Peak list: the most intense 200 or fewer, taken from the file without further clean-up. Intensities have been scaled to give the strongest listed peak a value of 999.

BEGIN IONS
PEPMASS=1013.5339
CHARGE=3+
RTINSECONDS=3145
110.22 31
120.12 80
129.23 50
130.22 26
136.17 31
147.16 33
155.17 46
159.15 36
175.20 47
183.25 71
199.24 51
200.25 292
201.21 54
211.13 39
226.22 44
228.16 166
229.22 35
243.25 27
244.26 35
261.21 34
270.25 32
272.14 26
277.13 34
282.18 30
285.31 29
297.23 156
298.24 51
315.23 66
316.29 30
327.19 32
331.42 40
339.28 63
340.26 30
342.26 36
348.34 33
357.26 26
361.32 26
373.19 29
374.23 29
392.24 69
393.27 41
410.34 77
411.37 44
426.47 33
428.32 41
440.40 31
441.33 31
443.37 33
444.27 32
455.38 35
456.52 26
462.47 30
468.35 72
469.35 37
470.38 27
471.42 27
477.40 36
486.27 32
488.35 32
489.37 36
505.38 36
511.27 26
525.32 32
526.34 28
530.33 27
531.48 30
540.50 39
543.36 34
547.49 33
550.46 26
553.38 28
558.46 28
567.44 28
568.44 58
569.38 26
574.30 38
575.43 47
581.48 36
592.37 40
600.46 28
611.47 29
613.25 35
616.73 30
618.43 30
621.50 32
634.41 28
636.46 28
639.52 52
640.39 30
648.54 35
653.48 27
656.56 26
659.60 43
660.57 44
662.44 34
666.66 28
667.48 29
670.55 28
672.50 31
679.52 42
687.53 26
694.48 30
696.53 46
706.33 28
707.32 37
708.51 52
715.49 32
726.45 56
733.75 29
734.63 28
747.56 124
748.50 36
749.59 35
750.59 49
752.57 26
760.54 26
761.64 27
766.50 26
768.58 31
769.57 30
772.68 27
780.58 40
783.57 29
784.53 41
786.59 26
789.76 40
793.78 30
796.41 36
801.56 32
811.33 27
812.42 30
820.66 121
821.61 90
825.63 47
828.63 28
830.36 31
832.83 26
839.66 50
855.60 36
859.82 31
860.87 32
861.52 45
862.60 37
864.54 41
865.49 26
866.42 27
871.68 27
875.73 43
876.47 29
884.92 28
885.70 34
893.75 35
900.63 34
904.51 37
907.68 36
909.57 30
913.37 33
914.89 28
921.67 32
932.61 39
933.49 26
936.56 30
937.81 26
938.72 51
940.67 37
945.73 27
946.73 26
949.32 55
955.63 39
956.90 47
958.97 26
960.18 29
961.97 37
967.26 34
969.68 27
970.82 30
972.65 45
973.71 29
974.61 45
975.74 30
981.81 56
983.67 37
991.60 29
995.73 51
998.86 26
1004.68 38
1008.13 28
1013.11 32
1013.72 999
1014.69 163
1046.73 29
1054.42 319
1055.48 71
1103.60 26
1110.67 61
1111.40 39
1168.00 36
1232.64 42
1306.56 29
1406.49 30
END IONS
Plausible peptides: {"NISLFEDLPLQEPQSPQKLNPGFDLAK": 0.99}
Modified residues: none
Theoretical neutral mass: 3037.5761 Da
Precursor error: +1.3 ppm
Share of listed intensity explained: 19%
Termini: one end was not made by the enzyme
Order taken from the database: N1-I2, L4-F5, E6-D7, P9-L10, Q11-E12, P13-K18, P21-D24, L25-A26
Fragment ions:
147.16: y1
331.42: y3
747.56: y7
861.52: y8
974.61: y9
820.66: y15^2
949.32: y17^2
1054.42: y19^2
1110.67: y20^2
1232.64: y22^2
1406.49: y25^2
228.16: b2
315.23: b3
932.61: b8
200.25: a2 or y2-H2O
297.23: b3-H2O or y5^2
120.12: F immonium
748.50: y7 13C
933.49: b8 13C
975.74: y9 13C

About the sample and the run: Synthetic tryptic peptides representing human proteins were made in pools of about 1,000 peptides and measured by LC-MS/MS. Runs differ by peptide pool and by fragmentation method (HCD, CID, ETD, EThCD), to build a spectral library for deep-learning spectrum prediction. The sample: run type: standard; material: synthetic tryptic peptide pool. Acquisition: HCD on Orbitrap Fusion ETD. Fragment masses are of low resolution, good to about 0.5 m/z. These are synthetic peptides, not a digest.